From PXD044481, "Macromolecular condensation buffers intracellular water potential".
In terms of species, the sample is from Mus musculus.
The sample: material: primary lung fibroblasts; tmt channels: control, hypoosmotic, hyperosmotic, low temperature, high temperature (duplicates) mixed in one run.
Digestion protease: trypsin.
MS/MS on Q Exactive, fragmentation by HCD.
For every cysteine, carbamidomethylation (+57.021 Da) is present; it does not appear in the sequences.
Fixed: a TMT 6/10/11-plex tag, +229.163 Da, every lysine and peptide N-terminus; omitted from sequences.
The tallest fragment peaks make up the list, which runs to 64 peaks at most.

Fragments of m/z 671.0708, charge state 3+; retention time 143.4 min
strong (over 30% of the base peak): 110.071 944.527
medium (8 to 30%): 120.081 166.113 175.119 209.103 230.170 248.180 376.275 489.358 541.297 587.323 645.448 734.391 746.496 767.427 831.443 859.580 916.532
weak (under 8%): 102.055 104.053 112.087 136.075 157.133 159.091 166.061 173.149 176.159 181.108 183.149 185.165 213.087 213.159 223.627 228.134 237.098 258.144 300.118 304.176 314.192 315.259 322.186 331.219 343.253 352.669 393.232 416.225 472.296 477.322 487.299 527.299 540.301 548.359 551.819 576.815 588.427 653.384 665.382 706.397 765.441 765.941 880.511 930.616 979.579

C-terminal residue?
Lysine, i.e. K.

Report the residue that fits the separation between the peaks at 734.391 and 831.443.
The step is 97.052; proline (P) has residue mass 97.053 and matches it.

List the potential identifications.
{"LEDFPIHAITGVLK": "99%"}

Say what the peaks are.
376.28,y1+
489.36,y2+
588.43,y3+
645.45,y4+
746.50,y5+
859.58,y6+
930.62,y7+
343.25,b1+
472.30,b2+
587.32,b3+
734.39,b4+
831.44,b5+
944.53,b6+
541.30,b7++
576.82,b8++
315.26,a1+
706.40,a4+
916.53,a6+
181.11,int HA-CO
185.17,int VL-CO
209.10,int HA
213.16,int VL
258.14,int TGV
322.19,int IHA
102.06,imm(E)
110.07,imm(H)
120.08,imm(F)
230.17,intact tag

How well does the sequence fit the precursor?
A theoretical m/z of 671.0713 puts the error at -0.7 ppm.

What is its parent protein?
Unconventional myosin-IXb (Myo9b, Q9QY06), residues 1717 to 1730.

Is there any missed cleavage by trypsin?
None were missed.